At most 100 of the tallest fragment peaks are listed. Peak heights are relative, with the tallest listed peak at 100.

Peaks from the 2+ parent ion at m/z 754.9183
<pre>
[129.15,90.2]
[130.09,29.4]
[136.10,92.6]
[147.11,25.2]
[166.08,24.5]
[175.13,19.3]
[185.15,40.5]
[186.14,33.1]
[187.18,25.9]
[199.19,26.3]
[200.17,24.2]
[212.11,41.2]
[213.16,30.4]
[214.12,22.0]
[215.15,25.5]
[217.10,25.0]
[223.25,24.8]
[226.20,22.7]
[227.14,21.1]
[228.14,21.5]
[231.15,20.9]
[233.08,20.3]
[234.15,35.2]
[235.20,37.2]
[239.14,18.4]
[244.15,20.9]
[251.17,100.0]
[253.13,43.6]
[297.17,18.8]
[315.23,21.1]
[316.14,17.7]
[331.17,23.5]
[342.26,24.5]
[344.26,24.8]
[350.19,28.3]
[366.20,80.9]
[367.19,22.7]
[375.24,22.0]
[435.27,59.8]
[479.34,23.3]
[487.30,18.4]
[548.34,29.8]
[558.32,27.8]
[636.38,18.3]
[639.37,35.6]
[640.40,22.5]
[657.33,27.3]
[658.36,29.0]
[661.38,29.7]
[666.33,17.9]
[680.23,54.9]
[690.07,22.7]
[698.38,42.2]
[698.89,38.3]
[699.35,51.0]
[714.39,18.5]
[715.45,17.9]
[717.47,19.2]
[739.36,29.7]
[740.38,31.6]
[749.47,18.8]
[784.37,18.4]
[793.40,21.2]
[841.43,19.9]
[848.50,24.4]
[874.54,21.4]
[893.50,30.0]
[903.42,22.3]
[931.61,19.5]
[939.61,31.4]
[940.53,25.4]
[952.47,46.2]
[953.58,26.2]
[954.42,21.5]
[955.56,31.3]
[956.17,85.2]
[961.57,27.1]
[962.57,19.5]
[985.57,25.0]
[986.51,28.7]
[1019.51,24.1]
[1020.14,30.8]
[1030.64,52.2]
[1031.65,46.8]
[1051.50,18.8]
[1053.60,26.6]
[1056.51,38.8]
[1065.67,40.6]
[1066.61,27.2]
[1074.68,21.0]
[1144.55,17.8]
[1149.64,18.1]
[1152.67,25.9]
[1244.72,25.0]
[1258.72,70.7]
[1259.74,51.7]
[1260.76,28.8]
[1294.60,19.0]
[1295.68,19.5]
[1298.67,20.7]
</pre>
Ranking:
1. LHDIGVNVLIC[Carbamidomethyl]QK - high
Mods: carbamidomethylation on C11
Mass error: +2.6 ppm
Explained intensity: 28%
Backbone bonds with an ion: 11 of 12
Protein match: Thermosome (Nmar_1577, A9A5Z5)
Neutral mass: 1507.822 Da
Stretches of unproven order: C11-Q12
Marked peaks: 129.15 y1-H2O, 147.11 y1, 223.25 a2, 233.08 b2-H2O, 251.17 b2, 366.20 b3, 367.19 b3 isotope, 435.27 y3, 479.34 b4, 487.30 y8++, 548.34 y4, 661.38 y5, 698.38 y12++, 749.47 b7, 848.50 b8, 874.54 y7, 961.57 b9, 962.57 b9 isotope, 1030.64 y9, 1074.68 b10, 1258.72 y11, 1259.74 y11 isotope

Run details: The origin of the sample is Nitrosopumilus maritimus SCM1. Conditions of this sample: strain: SCM1; material: whole cells; medium: trace metal clean medium with 1 mM ammonia. Digestion enzyme: trypsin. The spectra were recorded on Orbitrap Fusion. Fragment tolerance: 0.5 m/z.